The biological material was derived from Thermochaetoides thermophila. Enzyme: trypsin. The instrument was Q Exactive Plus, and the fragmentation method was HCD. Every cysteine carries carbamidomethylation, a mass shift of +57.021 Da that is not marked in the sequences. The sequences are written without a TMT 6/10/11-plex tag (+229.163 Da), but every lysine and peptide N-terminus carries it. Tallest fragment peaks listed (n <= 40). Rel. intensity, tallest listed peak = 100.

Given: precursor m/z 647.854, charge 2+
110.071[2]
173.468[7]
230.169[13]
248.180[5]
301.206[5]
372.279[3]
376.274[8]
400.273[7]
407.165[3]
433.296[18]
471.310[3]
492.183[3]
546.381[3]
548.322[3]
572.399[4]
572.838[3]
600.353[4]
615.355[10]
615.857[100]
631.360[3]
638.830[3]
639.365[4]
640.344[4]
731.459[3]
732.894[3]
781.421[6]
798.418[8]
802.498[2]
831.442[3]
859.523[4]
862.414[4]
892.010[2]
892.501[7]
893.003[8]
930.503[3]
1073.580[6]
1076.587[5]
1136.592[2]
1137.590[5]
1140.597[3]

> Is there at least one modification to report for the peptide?
Yes, it has oxidation on M5 and deamidation on N6.

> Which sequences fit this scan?
AVAEM(+15.99)N(+0.98)GK 0.99

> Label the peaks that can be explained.
cleaved tag 230.17
b1 301.21
a2 372.28
y1 376.27
b2 400.27
y2 433.30
b3 471.31
y3 548.32
b4 600.35
parent-CH4SO++ 615.86
y4-CH4SO 631.36
b6-CH4SO 798.42
y6-CH4SO 831.44
b6 862.41
y7-CH4SO 930.50

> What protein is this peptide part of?
RRM domain-containing protein (CTHT_0034440, G0S6C7, Chaetomium thermophilum), residues 311 to 318.

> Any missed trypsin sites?
No.